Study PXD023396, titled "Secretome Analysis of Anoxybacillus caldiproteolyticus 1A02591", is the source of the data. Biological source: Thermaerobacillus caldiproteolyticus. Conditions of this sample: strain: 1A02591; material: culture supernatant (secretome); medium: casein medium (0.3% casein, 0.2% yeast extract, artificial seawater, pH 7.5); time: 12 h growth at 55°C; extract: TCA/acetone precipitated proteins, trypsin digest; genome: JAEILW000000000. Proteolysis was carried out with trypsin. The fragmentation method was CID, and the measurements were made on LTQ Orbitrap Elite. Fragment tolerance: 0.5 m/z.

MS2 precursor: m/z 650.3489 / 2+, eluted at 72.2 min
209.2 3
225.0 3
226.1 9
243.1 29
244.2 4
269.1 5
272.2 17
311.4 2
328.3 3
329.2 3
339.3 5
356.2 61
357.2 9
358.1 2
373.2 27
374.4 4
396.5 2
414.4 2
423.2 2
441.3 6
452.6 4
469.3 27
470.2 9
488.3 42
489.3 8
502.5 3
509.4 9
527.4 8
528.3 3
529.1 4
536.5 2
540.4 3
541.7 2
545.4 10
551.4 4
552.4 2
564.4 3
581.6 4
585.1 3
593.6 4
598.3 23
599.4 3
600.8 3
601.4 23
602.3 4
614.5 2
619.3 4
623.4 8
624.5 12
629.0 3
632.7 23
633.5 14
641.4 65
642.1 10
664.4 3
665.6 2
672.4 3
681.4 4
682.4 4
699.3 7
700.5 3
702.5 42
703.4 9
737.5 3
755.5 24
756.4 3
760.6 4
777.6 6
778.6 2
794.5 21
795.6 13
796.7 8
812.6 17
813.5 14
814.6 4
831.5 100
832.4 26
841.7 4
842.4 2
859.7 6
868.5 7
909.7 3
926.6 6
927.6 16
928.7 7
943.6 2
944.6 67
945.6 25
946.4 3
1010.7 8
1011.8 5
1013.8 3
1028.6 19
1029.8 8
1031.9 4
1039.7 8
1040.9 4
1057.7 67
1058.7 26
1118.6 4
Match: NQLLETIDTPR
Confidence in the match: almost certain, 99%
Formula: C55H94N16O20 | Theoretical neutral mass: 1298.6830 Da | Precursor error: +0.2 ppm | Explained intensity: 75% | Backbone bonds with an ion: 8 of 10 | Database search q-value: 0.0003 | Source protein: Putative Zn-dependent peptidase (HNR31_003375, A0A7V9Z9H2) | Residues: 361-371 | Precursor neutral mass: 1298.683 Da | Residues whose order the peaks leave open: N1-Q2, P10-R11
Explained peaks:
b2-NH3	226.1
b2	243.1
y2	272.2
a3	328.3
b3-NH3	339.3
b3	356.2
b3 isotope	357.2
y3	373.2
y3 isotope	374.4
a4	441.3
b4	469.3
b4 isotope	470.2
y4	488.3
y4 isotope	489.3
b5	598.3
b5 isotope	599.4
y5	601.4
y5 isotope	602.3
parent-H2O++	641.4
b6-H2O	681.4
b6-NH3	682.4
y6	702.5
y6 isotope	703.4
b7-H2O	794.5
b7-H2O isotope	795.6
b7	812.6
y7	831.5
y7 isotope	832.4
y8-H2O	926.6
b8	927.6
b8 isotope	928.7
y8	944.6
y8 isotope	945.6
b9-H2O	1010.7
b9-H2O isotope	1011.8
b9	1028.6
b9 isotope	1029.8
y9-H2O	1039.7
y9-H2O isotope	1040.9
y9	1057.7
y9 isotope	1058.7